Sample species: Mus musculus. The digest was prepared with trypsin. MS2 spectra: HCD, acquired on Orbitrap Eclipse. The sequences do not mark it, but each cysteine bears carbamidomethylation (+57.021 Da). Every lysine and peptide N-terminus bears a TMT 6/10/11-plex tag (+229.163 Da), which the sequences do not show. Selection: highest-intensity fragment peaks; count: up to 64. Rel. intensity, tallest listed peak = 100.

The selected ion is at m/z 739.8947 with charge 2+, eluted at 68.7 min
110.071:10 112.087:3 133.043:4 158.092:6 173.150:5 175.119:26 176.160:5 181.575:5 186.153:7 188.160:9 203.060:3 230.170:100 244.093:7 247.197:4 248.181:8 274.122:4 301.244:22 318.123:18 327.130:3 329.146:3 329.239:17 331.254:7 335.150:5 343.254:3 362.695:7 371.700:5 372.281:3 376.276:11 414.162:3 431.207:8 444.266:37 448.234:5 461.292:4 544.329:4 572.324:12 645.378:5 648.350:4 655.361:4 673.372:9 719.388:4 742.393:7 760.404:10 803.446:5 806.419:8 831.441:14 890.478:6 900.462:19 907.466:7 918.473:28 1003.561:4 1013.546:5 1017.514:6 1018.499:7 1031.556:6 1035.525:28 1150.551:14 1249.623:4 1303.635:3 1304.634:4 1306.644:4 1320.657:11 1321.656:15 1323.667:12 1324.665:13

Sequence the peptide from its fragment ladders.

Precursor neutral mass is 1477.775 Da (m/z 739.8947, charge state 2+).

y series, read from the C-terminus, beginning at water plus a proton (19.018):
y1 175.119: +156.101 = R
y2 335.150: +160.031 = C(+57.02)
y3 448.234: +113.084 = L/I
y5 648.350: +200.116 = possibly L/I + S, or T + V
y6 719.388: +71.038 = A
y7 806.419: +87.031 = S
y8 907.466: +101.047 = T
y9 1035.525: +128.059 = Q
y10 1150.551: +115.026 = D
MH+ exceeds the last y ion by 328.23, corresponding to V with the terminal +229.16

b ions: N-terminus first, starting mass one proton (1.007):
b1 329.239: +328.232 = V with the terminal +229.16
b2 444.266: +115.027 = D
b3 572.324: +128.058 = Q
b4 673.372: +101.048 = T
b5 760.404: +87.032 = S
b6 831.441: +71.037 = A
b7 918.473: +87.032 = S
b8 1031.556: +113.083 = L/I
Step from the final b ion to the whole peptide (MH+ - H2O): 429.22 = a gap that this step does not resolve

Match = VDQTSASILCR, mass (calc.) = 1477.776 Da. The masses do not tell L from I, so that choice is not read from the ladders.

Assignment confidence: 0.99
Labelled peaks: 230.170 = intact tag, 444.266 = b2, 1035.525 = y9, 918.473 = b7, 175.119 = y1, 301.244 = a1, 900.462 = b7-H2O, 318.123 = y2-NH3, 329.239 = b1, 1150.551 = y10, 831.441 = b6, 572.324 = b3, 760.404 = b5, 673.372 = b4, 806.419 = y7, 431.207 = y3-NH3, 742.393 = b5-H2O, 244.093 = DQ internal, 1018.499 = y9-NH3, 907.466 = y8, 158.092 = y1-NH3, 890.478 = a7, 1017.514 = y9-H2O, 1031.556 = b8, 1013.546 = b8-H2O, 335.150 = y2, 803.446 = a6, 448.234 = y3, 645.378 = a4, 648.350 = y5, 274.122 = LC internal, 133.043 = imm(C(cam)), 544.329 = a3, 719.388 = y6, 1003.561 = a8, 655.361 = b4-H2O, 112.087 = imm(R-NH3)